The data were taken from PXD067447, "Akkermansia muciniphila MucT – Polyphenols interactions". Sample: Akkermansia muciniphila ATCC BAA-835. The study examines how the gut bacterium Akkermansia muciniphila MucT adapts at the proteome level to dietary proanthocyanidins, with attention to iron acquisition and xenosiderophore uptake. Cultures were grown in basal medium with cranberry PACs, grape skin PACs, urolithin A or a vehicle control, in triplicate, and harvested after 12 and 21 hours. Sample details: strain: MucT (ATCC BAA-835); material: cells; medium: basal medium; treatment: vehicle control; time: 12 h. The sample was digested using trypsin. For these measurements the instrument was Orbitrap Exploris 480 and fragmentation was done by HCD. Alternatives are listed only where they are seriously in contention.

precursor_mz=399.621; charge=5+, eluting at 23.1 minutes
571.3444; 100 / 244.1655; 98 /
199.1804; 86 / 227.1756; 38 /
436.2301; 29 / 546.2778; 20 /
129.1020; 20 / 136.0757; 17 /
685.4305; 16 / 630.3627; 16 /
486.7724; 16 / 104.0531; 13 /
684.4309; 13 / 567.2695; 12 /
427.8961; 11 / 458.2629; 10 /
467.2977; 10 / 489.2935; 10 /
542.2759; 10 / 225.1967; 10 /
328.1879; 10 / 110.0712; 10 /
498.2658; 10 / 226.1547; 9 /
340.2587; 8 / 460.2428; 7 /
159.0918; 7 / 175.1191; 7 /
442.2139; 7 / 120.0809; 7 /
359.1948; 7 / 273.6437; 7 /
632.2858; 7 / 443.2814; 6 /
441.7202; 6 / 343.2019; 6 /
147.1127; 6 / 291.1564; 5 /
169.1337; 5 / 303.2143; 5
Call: HGSRSEVKEWLPVWKR 0.60 / another sequence or form 0.40
Matched peaks: 571.3444 y4-NH3; 489.2935 y3; 110.0712 imm(H); 159.0918 imm(W); 175.1191 y1; 303.2143 y2
Further peaks fit a co-eluting peptide: LILVDPK (2+), giving 147.1127 y1; 227.1756 b2; 244.1655 y2; 340.2587 b3; 359.1948 y3; 458.2629 y4; 684.4309 y6